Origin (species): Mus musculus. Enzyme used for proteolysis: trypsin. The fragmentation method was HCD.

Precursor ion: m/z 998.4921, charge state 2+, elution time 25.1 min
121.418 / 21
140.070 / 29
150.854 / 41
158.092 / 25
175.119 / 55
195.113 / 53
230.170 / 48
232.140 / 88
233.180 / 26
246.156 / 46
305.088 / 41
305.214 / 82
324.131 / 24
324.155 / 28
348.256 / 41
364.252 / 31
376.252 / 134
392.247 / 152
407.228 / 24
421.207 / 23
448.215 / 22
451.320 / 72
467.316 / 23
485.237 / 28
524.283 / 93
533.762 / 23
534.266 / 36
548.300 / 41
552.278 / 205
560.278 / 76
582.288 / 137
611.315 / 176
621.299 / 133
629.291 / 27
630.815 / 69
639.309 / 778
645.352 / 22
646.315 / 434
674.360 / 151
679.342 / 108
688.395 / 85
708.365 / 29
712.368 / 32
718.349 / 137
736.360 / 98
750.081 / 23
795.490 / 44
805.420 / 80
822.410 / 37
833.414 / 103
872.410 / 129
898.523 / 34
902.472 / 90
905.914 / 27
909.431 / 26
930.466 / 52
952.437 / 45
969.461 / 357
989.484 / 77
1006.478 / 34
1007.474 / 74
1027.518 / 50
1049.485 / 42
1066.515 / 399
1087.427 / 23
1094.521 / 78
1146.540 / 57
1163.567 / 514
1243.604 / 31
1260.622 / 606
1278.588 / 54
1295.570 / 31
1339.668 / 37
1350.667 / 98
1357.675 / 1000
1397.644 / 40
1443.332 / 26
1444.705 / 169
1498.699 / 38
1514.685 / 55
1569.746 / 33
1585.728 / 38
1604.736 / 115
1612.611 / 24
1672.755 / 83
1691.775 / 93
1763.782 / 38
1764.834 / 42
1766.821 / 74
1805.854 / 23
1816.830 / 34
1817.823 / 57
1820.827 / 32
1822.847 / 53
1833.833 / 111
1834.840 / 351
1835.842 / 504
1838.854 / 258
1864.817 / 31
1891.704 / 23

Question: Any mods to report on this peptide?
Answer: Reportable modification: yes; a TMTpro tag on the N-terminus and carbamidomethylation on C2.

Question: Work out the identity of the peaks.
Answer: 175.119 = y1; 232.140 = y2; 448.215 = y4; 646.315 = y6; 872.410 = y8; 969.461 = y9; 485.237 = y9^2; 1066.515 = y10; 533.762 = y10^2; 1163.567 = y11; 582.288 = y11^2; 1260.622 = y12; 630.815 = y12^2; 1357.675 = y13; 679.342 = y13^2; 1444.705 = y14; 1604.736 = y15; 392.247 = b1; 552.278 = b2; 639.309 = b3; 736.360 = b4; 833.414 = b5; 930.466 = b6; 1027.518 = b7; 1350.667 = b10; 1764.834 = b14; 158.092 = y1-17; 629.291 = y6-17; 952.437 = y9-17; 1049.485 = y10-17; 1146.540 = y11-17; 1243.604 = y12-17; 1339.668 = y13-18; 534.266 = b2-18; 621.299 = b3-18; 718.349 = b4-18; 364.252 = a1; 524.283 = a2; 611.315 = a3; 708.365 = a4; 805.420 = a5; 902.472 = a6; 989.484 = parent-18^2; 195.113 = int PP; 324.155 = int PPE; 421.207 = int PPPE; 305.214 = cleaved tag

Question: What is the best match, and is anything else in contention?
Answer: {"(+304.21)-SC(+57.02)SPPPPPPEPTSEGR": "firm, 99%"}

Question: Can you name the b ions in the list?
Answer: b1, b2, b3, b4, b5, b6, b7, b10 and b14.

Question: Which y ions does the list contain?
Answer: y1, y2, y4, y6, y8, y9, y10, y11, y12, y13, y14 and y15.

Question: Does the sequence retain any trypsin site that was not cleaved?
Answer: Count: 0.

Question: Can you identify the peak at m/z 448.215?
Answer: The peak at m/z 448.215 comes from y4, that is, the last 4 residues (SEGR), charge 1+.